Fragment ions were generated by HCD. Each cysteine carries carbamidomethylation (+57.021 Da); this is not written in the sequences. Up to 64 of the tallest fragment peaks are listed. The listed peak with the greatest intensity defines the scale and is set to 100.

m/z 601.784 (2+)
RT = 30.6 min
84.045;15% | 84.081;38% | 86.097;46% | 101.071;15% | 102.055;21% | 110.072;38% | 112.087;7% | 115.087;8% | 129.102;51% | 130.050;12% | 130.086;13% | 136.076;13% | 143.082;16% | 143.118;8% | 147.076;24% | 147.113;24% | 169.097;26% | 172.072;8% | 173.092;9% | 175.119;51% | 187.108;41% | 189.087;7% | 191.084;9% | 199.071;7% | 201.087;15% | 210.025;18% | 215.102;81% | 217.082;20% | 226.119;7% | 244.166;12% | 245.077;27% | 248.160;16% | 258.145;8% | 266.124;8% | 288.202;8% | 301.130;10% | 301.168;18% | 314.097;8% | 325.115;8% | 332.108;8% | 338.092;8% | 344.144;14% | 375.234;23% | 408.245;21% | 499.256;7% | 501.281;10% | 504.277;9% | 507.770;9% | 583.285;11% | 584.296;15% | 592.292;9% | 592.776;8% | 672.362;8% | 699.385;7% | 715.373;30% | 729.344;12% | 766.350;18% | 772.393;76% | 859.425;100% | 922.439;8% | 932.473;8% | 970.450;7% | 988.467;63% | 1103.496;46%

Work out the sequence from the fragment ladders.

At charge 2+, a precursor m/z of 601.784 gives a neutral mass of 1201.553 Da.

Reading the y ions from the C-terminus, with water plus a proton (19.018) as the start:
y1 175.119: +156.101 = R
y2 288.202: +113.083 = L/I
y3 375.234: +87.032 = S
y4 504.277: +129.043 = E
y6 715.373: +211.096 = a mass that would fit N + P
y7 772.393: +57.020 = G
y8 859.425: +87.032 = S
y9 988.467: +129.042 = E
y10 1103.496: +115.029 = D
From the end of the y ladder to the whole peptide (MH+): 99.06 = V

b series, N-terminal end first, starting from the mass of a proton (1.007):
b2 215.102: +214.095 = a mass that would fit D + V
b3 344.144: +129.042 = E

Sequence with mass gaps: VDESG[211.096]ESLR. Any L could be I.

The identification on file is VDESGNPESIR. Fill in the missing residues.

The gap of 211.096 is NP, calculated 211.096.
Its calculated mass is 1201.557 Da, and the precursor gives 1201.553.

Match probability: 0.99
Explained peaks: {"84.05": "imm E-H2O", "86.10": "imm L/I", "102.06": "imm E", "112.09": "imm R-NH3", "172.07": "int GN", "175.12": "y1", "187.11": "a2", "189.09": "int ES-CO", "199.07": "int ES-H2O", "215.10": "b2", "217.08": "int ES", "245.08": "int DE", "288.20": "y2", "301.17": "y5++", "314.10": "int DES-H2O", "332.11": "int DES", "344.14": "b3", "375.23": "y3", "504.28": "y4", "592.78": "prec-H2O++", "715.37": "y6", "772.39": "y7", "859.43": "y8", "970.45": "y9-H2O", "988.47": "y9", "1103.50": "y10"}